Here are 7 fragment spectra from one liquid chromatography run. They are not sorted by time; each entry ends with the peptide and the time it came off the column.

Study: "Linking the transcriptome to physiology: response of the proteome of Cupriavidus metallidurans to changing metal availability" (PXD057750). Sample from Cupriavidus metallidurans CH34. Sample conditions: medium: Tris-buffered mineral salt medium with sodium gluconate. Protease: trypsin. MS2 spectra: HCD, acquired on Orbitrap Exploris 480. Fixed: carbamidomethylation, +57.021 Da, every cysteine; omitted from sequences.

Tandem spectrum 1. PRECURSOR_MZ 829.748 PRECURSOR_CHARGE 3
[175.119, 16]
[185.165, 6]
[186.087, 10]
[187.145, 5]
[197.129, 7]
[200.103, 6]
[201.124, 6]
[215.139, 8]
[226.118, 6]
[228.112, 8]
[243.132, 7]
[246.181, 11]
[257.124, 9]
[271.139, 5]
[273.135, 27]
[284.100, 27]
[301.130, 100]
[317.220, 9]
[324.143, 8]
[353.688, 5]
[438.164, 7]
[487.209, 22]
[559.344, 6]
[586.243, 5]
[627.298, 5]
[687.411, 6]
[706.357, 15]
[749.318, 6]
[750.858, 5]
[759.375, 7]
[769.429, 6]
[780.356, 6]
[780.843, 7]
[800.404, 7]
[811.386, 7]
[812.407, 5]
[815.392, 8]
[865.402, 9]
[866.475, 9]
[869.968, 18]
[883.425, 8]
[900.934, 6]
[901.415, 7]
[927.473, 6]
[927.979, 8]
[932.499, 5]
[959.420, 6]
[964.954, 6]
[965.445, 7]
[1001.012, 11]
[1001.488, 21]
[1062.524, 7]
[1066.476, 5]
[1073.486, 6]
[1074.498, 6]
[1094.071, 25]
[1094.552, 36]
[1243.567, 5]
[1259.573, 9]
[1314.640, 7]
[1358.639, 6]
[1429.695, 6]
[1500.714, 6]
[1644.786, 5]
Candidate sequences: {"YHWFDIRPADEEVAAQLEAVK": "very strong"}
Annotated peaks:
y2	246.181
y3	317.220
y5	559.344
y6	687.411
y16++	869.968
y17++	927.473
y18++	1001.012
y19++	1094.071
b2	301.130
b3	487.209
b5	749.318
b12++	780.356
b14++	865.402
b15++	900.934
b16++	964.954
a2	273.135
AQ internal	200.103
LE-CO internal	215.139
LE internal	243.132
AAQ internal	271.139
HW internal	324.143
HWFD internal	586.243
y17++ 13C	927.979
tR = 117.9 min

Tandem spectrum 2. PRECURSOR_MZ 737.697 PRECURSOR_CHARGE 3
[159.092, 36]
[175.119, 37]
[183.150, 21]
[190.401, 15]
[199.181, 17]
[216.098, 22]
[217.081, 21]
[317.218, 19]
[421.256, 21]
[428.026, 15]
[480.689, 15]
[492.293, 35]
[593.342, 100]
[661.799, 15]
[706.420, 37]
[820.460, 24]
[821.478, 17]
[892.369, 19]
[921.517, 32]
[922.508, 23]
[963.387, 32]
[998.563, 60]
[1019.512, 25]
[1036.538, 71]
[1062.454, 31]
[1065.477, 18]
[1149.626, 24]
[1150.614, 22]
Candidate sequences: {"MKDEDWSAVIDTNLTAVFR": "very strong"}
Annotated peaks:
y1	175.119
y3	421.256
y4	492.293
y5	593.342
y6	706.420
y7	820.460
y8	921.517
y9	1036.538
y10	1149.626
b8	963.387
b9	1062.454
y9-NH3	1019.512
TN internal	216.098
DT internal	217.081
Imm-W	159.092
tR = 142.3 min

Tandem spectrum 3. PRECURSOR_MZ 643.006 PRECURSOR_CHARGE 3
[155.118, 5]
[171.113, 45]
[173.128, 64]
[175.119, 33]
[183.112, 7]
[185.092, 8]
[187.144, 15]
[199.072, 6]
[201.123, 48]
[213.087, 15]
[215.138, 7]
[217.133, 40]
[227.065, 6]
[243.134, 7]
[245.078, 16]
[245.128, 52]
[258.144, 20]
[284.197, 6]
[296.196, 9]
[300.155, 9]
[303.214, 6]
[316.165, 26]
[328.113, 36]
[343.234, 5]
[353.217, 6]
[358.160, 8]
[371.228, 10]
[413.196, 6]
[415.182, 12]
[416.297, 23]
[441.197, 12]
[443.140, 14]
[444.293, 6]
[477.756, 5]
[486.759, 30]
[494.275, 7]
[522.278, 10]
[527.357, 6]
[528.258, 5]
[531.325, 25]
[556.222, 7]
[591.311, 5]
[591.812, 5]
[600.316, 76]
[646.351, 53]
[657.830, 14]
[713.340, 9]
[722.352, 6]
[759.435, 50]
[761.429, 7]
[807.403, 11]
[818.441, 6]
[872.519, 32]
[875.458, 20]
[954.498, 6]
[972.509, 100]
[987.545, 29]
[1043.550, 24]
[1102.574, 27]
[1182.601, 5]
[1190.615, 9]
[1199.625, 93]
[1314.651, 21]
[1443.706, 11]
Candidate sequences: {"LSIGLEDPDDLIDDLKR": "very strong"}
Annotated peaks:
y1	175.119
y2	303.214
y3	416.297
y4	531.325
y5	646.351
y6	759.435
y7	872.519
y8	987.545
y8++	494.275
y9	1102.574
y10	1199.625
y10++	600.316
y11	1314.651
y11++	657.830
y12	1443.706
y12++	722.352
y14++	807.403
b2	201.123
b4	371.228
y10-NH3	1182.601
y10-H2O++	591.311
y12-H2O++	713.340
b2-H2O	183.112
b3-H2O	296.196
b4-H2O	353.217
a2	173.128
a4	343.234
IG internal	171.113
DP-CO internal	185.092
DP internal	213.087
LE-CO internal	215.138
ED-H2O internal	227.065
LE internal	243.134
ED internal	245.078
SIG internal	258.144
IGL internal	284.197
GLE internal	300.155
DPD internal	328.113
LED internal	358.160
GLED internal	415.182
PDDL internal	441.197
DPDD internal	443.140
y10-H2O++ 13C	591.812
tR = 126.2 min

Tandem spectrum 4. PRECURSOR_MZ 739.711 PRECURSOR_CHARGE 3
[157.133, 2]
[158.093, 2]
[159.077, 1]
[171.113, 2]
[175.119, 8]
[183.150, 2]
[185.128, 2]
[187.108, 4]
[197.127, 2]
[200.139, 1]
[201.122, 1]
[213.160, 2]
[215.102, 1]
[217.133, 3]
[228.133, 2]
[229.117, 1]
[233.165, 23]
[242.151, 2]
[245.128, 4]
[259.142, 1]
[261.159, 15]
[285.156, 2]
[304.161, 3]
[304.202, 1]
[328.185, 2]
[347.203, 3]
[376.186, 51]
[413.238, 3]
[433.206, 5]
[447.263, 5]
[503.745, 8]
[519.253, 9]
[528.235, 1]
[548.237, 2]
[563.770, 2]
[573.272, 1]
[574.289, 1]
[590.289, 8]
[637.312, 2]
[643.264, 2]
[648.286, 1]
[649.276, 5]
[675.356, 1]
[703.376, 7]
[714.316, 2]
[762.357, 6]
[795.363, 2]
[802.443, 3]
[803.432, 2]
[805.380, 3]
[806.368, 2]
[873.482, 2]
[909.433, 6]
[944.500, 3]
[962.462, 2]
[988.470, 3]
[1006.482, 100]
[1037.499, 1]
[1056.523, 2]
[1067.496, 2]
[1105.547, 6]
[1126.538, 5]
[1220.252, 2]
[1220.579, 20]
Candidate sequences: {"LGLEPQSGSADAFAAVLAGDATR": "very strong"}
Annotated peaks:
y1	175.119
y3	347.203
y5	519.253
y6	590.289
y7	703.376
y8	802.443
y9	873.482
b2	171.113
b4	413.238
b12	1126.538
y1-NH3	158.093
y2-NH3	259.142
b11-H2O	1037.499
tR = 127.8 min

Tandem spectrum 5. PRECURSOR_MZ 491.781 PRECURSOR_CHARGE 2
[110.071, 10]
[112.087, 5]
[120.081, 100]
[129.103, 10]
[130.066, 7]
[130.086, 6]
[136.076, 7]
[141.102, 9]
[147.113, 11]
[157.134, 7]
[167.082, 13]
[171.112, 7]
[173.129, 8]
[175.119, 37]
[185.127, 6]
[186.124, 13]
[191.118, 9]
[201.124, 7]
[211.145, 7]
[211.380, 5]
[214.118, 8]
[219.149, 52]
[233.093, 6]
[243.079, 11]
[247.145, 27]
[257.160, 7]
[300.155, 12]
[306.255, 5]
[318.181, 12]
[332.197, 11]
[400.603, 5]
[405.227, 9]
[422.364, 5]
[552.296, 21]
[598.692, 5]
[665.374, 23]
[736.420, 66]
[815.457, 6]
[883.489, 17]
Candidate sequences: {"VFALFMVR": "very strong"}
Annotated peaks:
y1	175.119
y3	405.227
y4	552.296
y5	665.374
y6	736.420
y7	883.489
b2	247.145
b3	318.181
y2-NH3	257.160
a2	219.149
AL-CO internal	157.134
AL internal	185.127
FAL internal	332.197
Imm-R-NH3	112.087
Imm-F	120.081
tR = 119.6 min

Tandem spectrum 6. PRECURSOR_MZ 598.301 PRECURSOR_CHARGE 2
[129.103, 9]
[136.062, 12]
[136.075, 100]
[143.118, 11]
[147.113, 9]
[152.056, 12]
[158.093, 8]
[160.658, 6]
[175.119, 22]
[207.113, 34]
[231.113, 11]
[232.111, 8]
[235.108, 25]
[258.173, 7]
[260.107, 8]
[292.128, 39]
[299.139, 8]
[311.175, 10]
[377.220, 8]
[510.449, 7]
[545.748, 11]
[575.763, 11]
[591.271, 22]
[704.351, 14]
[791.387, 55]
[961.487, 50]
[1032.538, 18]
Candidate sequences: {"YAGLSLEESAR": "very strong"}
Annotated peaks:
y1	175.119
y5	591.271
y6	704.351
y7	791.387
y9	961.487
y10	1032.538
b2	235.108
b3	292.128
y1-NH3	158.093
a2	207.113
Imm-Y	136.075
tR = 55.8 min

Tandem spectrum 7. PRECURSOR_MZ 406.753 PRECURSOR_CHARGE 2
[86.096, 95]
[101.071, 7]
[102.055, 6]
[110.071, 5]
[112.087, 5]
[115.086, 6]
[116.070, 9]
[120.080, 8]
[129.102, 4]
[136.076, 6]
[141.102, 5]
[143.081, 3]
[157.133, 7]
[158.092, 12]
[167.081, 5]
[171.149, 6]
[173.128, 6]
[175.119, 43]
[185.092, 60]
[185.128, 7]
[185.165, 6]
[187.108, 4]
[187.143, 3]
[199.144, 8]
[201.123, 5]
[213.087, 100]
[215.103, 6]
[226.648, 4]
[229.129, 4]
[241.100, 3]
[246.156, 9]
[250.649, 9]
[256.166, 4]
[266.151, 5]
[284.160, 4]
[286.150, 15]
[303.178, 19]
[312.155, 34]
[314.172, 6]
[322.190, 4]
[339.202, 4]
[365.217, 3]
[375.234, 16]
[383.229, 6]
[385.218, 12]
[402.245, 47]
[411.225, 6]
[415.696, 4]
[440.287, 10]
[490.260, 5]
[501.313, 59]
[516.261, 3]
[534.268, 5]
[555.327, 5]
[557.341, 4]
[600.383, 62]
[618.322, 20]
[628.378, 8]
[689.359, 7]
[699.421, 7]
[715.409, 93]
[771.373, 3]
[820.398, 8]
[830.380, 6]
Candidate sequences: {"LAAAITPR": "very strong"}
Annotated peaks:
y1	175.119
y5	557.341
y6	628.378
y7	699.421
b2	185.128
b3	256.166
b5	440.287
y1-NH3	158.092
a2	157.133
AITP internal	383.229
Imm-L/I	86.096
Imm-R-NH3	112.087
tR = 35.8 min